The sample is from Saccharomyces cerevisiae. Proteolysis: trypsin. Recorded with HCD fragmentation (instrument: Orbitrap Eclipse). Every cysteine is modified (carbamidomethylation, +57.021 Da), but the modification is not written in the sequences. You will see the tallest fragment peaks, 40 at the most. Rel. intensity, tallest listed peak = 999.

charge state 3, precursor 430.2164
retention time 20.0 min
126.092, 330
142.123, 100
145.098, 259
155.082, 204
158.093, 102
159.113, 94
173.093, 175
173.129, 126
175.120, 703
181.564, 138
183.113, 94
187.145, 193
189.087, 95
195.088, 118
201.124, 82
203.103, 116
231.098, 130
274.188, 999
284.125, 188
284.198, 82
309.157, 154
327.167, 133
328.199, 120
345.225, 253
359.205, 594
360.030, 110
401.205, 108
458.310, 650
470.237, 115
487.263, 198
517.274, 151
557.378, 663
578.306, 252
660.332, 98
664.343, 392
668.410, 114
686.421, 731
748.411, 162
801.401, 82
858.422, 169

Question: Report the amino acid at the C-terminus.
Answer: R (arginine).

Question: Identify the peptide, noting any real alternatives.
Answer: ITSEGHFQDVR [firm, 98%]

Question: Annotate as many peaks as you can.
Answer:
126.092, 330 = ?
142.123, 100 = ?
145.098, 259 = ?
155.082, 204 = ?
158.093, 102 = y1-NH3
159.113, 94 = ?
173.093, 175 = ?
173.129, 126 = ?
175.120, 703 = y1
181.564, 138 = ?
183.113, 94 = ?
187.145, 193 = a2
189.087, 95 = ?
195.088, 118 = ?
201.124, 82 = ?
203.103, 116 = ?
231.098, 130 = ?
274.188, 999 = y2
284.125, 188 = ?
284.198, 82 = ?
309.157, 154 = ?
327.167, 133 = ?
328.199, 120 = ?
345.225, 253 = ?
359.205, 594 = ?
360.030, 110 = ?
401.205, 108 = y6^2
458.310, 650 = ?
470.237, 115 = ?
487.263, 198 = ?
517.274, 151 = y4
557.378, 663 = ?
578.306, 252 = ?
660.332, 98 = ?
664.343, 392 = y5
668.410, 114 = ?
686.421, 731 = ?
748.411, 162 = ?
801.401, 82 = y6
858.422, 169 = y7

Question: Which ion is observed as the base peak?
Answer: At m/z 274.188 the ion is y2, which denotes the last 2 residues (VR), charge 1+.

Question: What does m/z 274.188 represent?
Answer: m/z 274.188 = y2; the last 2 residues (VR), charge 1+.